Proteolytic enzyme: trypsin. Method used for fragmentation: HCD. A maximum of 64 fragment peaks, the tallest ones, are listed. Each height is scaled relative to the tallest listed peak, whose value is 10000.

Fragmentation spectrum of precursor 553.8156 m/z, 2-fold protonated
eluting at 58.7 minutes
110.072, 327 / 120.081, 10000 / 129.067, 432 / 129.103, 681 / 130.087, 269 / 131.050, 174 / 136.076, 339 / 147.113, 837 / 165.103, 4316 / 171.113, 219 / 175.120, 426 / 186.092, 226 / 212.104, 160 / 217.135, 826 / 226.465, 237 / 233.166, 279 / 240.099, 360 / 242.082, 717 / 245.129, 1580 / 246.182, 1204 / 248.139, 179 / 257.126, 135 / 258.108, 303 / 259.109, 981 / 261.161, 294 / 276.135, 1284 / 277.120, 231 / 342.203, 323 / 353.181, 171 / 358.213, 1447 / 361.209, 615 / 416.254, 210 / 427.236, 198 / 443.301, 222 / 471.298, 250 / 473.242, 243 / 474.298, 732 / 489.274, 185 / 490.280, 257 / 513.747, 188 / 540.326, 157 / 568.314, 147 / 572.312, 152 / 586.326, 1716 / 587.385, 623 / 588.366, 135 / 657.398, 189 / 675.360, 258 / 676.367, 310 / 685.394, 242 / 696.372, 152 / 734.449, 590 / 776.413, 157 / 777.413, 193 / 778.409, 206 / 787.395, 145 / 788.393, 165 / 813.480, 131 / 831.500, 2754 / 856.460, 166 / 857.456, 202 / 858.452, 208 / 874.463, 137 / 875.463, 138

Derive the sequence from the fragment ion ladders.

The 2+ precursor at m/z 553.8156 corresponds to a neutral mass of 1105.617 Da.

Starting from water plus a proton (19.018), the y series reads from the C-terminus:
y1 147.113: +128.095 = K
y2 246.182: +99.069 = V
y3 361.209: +115.027 = D
y4 474.298: +113.089 = L/I
y5 587.385: +113.087 = L/I
y6 734.449: +147.064 = F
y7 831.500: +97.051 = P
Taking the last y ion from MH+ leaves 275.12 = maybe F + Q, or K + M(+15.99); order not shown

Together the steps give (275.12 Da)PFLLDVK, with each open stretch written as its mass. Each L may be isoleucine.

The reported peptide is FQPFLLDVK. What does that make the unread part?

The gap of 275.12 is FQ, calculated 275.127.
Calculated mass 1105.617 Da; observed 1105.617 Da.

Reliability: 0.99
Fragment matches: 120.081 is immonium F; 129.103 is y1-H2O; 130.087 is y1-NH3; 147.113 is y1; 217.135 is internal PF-CO; 233.166 is internal FL-CO; 245.129 is internal PF; 246.182 is y2; 248.139 is a2; 259.109 is b2-NH3; 261.161 is internal FL; 276.135 is b2; 342.203 is internal LLD; 358.213 is internal PFL; 361.209 is y3; 416.254 is y7(2+); 471.298 is internal PFLL; 474.298 is y4; 489.274 is internal FLLD; 586.326 is internal PFLLD; 587.385 is y5; 685.394 is internal PFLLDV; 734.449 is y6; 831.500 is y7